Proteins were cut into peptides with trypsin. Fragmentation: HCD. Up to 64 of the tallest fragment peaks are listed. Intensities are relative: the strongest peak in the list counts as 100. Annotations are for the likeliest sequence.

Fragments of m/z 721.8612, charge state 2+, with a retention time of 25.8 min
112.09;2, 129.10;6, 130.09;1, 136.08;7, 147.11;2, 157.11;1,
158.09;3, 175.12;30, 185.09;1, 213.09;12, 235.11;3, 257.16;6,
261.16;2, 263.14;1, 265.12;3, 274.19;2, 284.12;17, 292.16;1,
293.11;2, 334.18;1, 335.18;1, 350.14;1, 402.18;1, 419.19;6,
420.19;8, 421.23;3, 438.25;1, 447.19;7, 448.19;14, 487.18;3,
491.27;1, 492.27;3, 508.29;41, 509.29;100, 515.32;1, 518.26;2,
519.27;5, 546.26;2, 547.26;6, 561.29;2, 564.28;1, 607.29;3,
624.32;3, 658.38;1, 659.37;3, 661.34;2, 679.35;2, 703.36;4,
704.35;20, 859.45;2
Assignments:
| m/z | ion |
|---|---|
| 147.11 | y1 |
| 261.16 | y2 |
| 859.45 | y7 |
| 293.11 | b2 |
| 129.10 | y1-18 |
| 130.09 | y1-17 |
| 421.23 | y7-18^2 |
| 265.12 | a2 |
| 136.08 | imm(Y) |
Matches:
1. YEYKEQDLLNK (confidence 50%)
2. none of these (confidence 50%)